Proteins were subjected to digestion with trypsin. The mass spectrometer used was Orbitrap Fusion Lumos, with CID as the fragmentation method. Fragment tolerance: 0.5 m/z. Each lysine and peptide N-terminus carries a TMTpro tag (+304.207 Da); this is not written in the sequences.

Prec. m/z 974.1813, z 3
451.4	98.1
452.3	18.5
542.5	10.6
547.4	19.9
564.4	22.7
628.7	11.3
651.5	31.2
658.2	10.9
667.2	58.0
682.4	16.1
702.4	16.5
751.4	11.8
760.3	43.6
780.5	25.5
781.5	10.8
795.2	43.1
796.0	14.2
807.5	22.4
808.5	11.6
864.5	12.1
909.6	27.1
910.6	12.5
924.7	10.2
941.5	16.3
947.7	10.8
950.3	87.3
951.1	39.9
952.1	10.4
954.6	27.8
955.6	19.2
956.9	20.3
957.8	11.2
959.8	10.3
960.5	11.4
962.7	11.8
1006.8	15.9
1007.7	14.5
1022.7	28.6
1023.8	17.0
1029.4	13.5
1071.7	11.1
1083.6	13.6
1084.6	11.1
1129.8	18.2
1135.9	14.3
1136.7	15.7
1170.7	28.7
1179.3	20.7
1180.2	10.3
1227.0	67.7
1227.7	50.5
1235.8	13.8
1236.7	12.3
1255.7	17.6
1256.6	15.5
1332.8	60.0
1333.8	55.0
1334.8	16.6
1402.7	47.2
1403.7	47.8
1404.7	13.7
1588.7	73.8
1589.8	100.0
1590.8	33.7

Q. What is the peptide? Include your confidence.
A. ELPYFEGDFWPNVLEESIK
Conf.: 0.99

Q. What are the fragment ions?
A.
| m/z | ion |
|---|---|
| 451.4 | y1 |
| 564.4 | y2 |
| 651.5 | y3 |
| 780.5 | y4 |
| 909.6 | y5 |
| 1022.7 | y6 |
| 1235.8 | y8 |
| 1332.8 | y9 |
| 667.2 | y9++ |
| 760.3 | y10++ |
| 547.4 | b2 |
| 807.5 | b4 |
| 954.6 | b5 |
| 1083.6 | b6 |
| 1255.7 | b8 |
| 1402.7 | b9 |
| 1588.7 | b10 |
| 795.2 | b10++ |
| 950.3 | b13++ |
| 1006.8 | b14++ |
| 1135.9 | b16++ |
| 1179.3 | b17++ |
| 1227.7 | a8 |
| 452.3 | y1 M+1 |
| 781.5 | y4 M+1 |
| 808.5 | b4 M+1 |
| 910.6 | y5 M+1 |
| 955.6 | b5 M+1 |
| 1023.8 | y6 M+1 |
| 1084.6 | b6 M+1 |
| 1236.7 | y8 M+1 |
| 1256.6 | b8 M+1 |
| 1333.8 | y9 M+1 |
| 1403.7 | b9 M+1 |

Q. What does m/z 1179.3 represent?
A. Identity of m/z 1179.3: b17++ - the first 17 residues (ELPYFEGDFWPNVLEES), charge 2+.